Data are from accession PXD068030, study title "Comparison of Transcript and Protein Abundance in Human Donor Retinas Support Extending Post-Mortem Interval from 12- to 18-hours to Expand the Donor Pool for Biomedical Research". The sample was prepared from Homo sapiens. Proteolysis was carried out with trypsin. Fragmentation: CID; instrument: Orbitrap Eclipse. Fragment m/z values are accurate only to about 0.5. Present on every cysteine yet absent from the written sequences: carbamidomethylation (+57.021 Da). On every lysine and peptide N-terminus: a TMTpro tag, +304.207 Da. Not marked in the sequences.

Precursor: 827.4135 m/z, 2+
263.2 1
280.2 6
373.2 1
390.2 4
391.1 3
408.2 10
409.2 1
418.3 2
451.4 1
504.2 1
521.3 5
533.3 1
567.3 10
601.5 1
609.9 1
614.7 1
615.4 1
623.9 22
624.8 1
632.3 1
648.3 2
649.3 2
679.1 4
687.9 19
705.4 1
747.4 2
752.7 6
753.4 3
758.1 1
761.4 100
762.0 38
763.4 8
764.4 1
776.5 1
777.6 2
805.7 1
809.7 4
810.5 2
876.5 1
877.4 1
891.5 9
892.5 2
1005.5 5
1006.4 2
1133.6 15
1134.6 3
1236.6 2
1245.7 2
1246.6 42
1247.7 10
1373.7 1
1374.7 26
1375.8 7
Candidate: LDDGWNQIQFN [high]
Intensity explained: 40% | Source protein: Cilia- and flagella-associated protein 20 (CFAP20, Q9Y6A4) | Protein positions: 125-135 | Precursor neutral mass: 1652.812 Da | Cleavage: one end was not made by the enzyme
Peak assignments: 280.2 y2 | 408.2 y3 | 521.3 y4 | 649.3 y5 | 763.4 y6 | 1236.6 y10 | 418.3 b1 | 648.3 b3 | 705.4 b4 | 891.5 b5 | 1005.5 b6 | 1133.6 b7 | 1246.6 b8 | 1374.7 b9 | 409.2 y3 M+1 | 764.4 y6 M+1 | 892.5 b5 M+1 | 1134.6 b7 M+1 | 1247.7 b8 M+1 | 1375.8 b9 M+1